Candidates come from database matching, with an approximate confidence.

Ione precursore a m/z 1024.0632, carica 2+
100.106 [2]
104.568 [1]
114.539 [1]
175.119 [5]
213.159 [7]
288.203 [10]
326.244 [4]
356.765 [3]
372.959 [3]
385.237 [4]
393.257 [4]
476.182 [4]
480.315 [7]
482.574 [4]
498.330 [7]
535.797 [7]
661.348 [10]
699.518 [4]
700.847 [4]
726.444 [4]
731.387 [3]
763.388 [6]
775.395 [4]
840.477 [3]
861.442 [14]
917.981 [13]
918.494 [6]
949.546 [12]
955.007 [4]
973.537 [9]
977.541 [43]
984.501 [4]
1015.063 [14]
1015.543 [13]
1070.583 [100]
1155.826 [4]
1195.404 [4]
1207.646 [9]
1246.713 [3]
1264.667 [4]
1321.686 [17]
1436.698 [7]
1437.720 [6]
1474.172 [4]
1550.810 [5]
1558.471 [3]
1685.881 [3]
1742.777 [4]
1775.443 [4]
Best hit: LVLTALDGGHPPLSGTTELR
Est. probability: 99%
Mods: none
Elemental formula: C90H151N25O29
Calculated mass: 2046.1110 Da
Precursor error: +0.4 ppm
Share of listed intensity explained: 78%
Measured neutral mass: 2046.112 Da
Order not shown by the fragments: L1-V2, T4-A5, P12-L13, S14-E18
Annotated peaks: 175.119 (y1), 213.159 (b2), 288.203 (y2), 326.244 (b3), 480.315 (b5-18), 498.330 (b5), 535.797 (y10^2+), 661.348 (y13^2+), 726.444 (b7), 763.388 (y7), 775.395 (y15^2+), 840.477 (b9), 861.442 (y17^2+), 917.981 (y18^2+), 949.546 (a10), 973.537 (y9), 977.541 (b10), 1015.063 (prec-18^2+), 1015.543 (prec-17^2+), 1070.583 (y10), 1207.646 (y11), 1264.667 (y12), 1321.686 (y13), 1436.698 (y14)

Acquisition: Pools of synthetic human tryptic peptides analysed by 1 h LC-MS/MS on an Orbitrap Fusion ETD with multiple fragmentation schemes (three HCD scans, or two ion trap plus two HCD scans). Method used for fragmentation: HCD. The peptides are synthetic standards.